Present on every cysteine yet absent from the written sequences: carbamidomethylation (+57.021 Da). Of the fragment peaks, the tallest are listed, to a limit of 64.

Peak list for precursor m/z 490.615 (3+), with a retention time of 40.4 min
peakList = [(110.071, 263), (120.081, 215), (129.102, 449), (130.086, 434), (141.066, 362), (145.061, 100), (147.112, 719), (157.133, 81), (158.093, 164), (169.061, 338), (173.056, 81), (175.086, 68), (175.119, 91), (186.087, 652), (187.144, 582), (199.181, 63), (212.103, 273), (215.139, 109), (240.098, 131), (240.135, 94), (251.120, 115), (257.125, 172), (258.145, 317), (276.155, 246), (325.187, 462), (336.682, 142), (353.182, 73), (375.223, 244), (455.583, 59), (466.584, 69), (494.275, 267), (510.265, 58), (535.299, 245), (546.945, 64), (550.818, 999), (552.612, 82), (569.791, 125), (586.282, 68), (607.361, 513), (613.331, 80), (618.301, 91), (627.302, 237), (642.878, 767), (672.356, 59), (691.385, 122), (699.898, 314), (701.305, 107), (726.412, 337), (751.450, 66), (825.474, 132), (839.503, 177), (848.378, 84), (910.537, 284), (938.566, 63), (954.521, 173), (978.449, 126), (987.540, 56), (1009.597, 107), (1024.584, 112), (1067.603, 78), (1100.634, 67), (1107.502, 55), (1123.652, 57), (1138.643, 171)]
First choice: ANALLIREVDVEK
Conf.: almost certain, 99%
Other contenders: nothing close
Modified residues: none; Calculated mass: 1468.8249 Da; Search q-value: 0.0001; Observed mass: 1468.823 Da
Marked peaks:
147.11	y1
276.16	y2
375.22	y3
987.54	y8
494.28	y8++
1100.63	y9
550.82	y9++
607.36	y10++
642.88	y11++
699.90	y12++
186.09	b2
257.13	b3
129.10	y1-H2O
130.09	y1-NH3
258.15	y2-H2O
691.39	y12-NH3++
169.06	b2-NH3
240.10	b3-NH3
353.18	b4-NH3
158.09	a2

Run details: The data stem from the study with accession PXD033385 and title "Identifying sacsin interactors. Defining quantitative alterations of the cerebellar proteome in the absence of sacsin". Species in the dataset: Homo sapiens and Mus musculus. The study asks what sacsin, the protein lost in the neurodegenerative ataxia ARSACS, does in neurons. Endogenous sacsin was immunoprecipitated from SH-SY5Y cells differentiated into neurons, with SACS knockout cells as the negative control, to find its interactors. Label-free proteomics compared cerebella of 5-month-old Sacs knockout and wild-type mice (3 each, each injected twice). The sample: strain: C57BL/6; material: cerebellum; genotype: wild type; extract: whole tissue lysate (8 M urea); method: Orbitrap Exploris 480. Peptides were produced with trypsin as the protease. Fragmentation was carried out by HCD.